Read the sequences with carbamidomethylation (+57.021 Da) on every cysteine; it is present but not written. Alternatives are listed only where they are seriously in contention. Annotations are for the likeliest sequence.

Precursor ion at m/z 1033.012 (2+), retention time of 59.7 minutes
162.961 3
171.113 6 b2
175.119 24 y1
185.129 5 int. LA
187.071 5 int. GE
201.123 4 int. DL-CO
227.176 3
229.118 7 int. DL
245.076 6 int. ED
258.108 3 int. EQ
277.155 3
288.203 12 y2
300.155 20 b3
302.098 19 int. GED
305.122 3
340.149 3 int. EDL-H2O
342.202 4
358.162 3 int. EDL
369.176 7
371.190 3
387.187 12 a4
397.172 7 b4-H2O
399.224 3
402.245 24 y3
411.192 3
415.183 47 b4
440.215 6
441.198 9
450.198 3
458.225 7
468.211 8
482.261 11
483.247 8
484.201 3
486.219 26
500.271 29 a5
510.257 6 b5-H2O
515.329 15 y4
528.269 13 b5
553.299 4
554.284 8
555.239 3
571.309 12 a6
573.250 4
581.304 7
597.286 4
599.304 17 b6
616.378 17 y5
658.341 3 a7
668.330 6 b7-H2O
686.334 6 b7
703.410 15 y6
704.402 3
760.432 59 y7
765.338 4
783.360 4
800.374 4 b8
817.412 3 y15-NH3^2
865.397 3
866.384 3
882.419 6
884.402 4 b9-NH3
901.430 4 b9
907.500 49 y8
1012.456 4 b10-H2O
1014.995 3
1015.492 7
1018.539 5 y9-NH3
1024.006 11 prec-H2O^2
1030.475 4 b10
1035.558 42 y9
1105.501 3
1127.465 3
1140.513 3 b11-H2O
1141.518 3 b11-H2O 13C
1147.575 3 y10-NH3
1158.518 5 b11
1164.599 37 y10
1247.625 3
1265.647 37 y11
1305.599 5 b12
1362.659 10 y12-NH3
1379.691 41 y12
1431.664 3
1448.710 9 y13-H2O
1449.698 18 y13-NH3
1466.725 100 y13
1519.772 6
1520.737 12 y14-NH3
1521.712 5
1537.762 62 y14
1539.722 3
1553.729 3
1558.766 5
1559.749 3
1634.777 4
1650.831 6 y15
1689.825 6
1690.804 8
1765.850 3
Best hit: LGEDLASNTEQFGSTLNIR
Probability correct: 99%
Lower-ranked matches: none close
Chemical formula: C87H141N25O33 | Theoretical neutral mass: 2064.0124 Da | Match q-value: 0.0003 | Source protein: Basement membrane-specific heparan sulfate proteoglycan core protein (PSYICH_LOCUS13547, A0A9P0D2X8) | Location: 2780-2798 | Protein's organism: Psylliodes chrysocephalus | Measured neutral mass: 2064.009 Da | Stretches of unproven order: L1-G2

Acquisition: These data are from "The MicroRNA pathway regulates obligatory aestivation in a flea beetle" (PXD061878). organism=Psylliodes chrysocephalus. Proteins were subjected to digestion with trypsin. Spectra were acquired by HCD fragmentation; the instrument was Q Exactive.